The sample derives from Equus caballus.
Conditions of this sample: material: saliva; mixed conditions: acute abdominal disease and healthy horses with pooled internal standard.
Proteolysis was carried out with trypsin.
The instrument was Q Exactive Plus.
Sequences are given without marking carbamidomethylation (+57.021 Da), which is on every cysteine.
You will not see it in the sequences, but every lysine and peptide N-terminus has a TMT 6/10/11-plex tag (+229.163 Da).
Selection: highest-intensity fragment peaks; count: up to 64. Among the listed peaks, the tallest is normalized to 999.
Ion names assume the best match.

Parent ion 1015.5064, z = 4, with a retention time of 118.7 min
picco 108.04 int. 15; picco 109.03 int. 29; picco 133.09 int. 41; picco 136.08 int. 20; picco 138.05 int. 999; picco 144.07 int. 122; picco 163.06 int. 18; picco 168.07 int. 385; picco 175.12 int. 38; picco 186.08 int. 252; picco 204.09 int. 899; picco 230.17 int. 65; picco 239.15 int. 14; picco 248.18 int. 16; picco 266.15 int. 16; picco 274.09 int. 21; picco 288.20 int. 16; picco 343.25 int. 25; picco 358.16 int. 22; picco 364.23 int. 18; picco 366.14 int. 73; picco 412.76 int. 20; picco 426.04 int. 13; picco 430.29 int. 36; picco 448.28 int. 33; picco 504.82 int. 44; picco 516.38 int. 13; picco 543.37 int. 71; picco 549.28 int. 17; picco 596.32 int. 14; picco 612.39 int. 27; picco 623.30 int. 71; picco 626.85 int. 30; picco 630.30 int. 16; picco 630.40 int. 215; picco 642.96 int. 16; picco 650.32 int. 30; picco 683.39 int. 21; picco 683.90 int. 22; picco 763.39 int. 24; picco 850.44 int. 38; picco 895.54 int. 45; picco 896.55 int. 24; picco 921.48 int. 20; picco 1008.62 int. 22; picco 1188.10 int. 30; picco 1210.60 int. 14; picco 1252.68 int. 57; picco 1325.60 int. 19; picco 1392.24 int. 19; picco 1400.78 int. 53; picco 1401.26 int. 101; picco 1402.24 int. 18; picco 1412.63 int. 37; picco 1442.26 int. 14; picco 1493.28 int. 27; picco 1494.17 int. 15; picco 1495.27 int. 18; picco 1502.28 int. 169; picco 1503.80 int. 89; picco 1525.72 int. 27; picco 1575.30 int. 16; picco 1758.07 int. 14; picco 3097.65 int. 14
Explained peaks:
ion	m/z
oxonium HexNAc fragment	138.05
oxonium HexNAc fragment	144.07
oxonium HexNAc-2H2O	168.07
y1	175.12
oxonium HexNAc-H2O	186.08
oxonium HexNAc	204.09
cleaved tag	230.17
int(PPA)	266.15
y2	288.20
b1	343.25
oxonium HexHexNAc	366.14
b2	430.29
b3	543.37
y4	549.28
b4-18	612.39
int(PPAIED)	623.30
b4	630.40
y5	650.32
y7	850.44
b7	895.54
y8	921.48
b8	1008.62
b10	1252.68
Y0^2	1400.78
Y1^2	1502.28
Best candidate: LSLSPPAIEDLLLSSN[Glycan:HexNAc3Hex4]ASLTCTLR isolated at M+1
Estimated confidence: 90%
Modifications: an N-glycan of composition HexNAc3Hex4 on N16 | Chemical formula: C167[13C]4H290N33[15N]O75S | Calculated mass: 4056.9749 Da | Backbone bonds with an ion: 13 of 23